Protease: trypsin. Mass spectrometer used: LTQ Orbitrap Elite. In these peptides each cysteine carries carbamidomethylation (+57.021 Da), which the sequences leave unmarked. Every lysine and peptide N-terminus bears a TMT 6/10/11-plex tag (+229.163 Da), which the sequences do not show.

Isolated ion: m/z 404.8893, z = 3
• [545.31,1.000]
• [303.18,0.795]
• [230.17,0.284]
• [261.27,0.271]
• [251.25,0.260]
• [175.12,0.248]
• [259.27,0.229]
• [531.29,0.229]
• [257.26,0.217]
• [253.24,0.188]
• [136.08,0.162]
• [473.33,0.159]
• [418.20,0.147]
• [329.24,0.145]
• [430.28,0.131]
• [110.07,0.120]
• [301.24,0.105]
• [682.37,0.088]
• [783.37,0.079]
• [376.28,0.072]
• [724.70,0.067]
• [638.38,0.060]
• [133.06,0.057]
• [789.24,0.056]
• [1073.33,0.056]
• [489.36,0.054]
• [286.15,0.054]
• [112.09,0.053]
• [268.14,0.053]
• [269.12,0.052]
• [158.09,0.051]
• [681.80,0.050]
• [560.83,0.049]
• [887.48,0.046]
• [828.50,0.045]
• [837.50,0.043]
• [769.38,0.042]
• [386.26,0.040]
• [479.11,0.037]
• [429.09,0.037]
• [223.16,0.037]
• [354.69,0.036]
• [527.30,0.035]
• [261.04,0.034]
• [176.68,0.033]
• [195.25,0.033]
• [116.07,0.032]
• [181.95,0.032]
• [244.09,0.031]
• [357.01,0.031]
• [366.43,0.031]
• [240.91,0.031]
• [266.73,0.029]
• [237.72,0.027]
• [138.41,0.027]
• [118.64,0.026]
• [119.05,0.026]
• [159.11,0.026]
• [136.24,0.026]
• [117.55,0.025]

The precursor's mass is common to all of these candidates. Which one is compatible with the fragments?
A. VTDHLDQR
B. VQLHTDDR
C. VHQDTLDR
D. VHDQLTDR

Choice A (VTDHLDQR). The b and y ion matches total 9 for A, 2 for B, 2 for C and 2 for D.

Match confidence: secure, 99%
Fragment matches: 175.12 y1 +R | 303.18 y2 +Q | 418.20 y3 +D | 531.29 y4 +L | 783.37 y6 +DH | 329.24 b1 +V | 430.28 b2 +T | 545.31 b3 +D | 682.37 b4 +H | 158.09 y1-17 | 286.15 y2-17 | 527.30 b3-18 | 301.24 a1 | 244.09 internal DQ | 112.09 immonium R-17 | 230.17 whole tag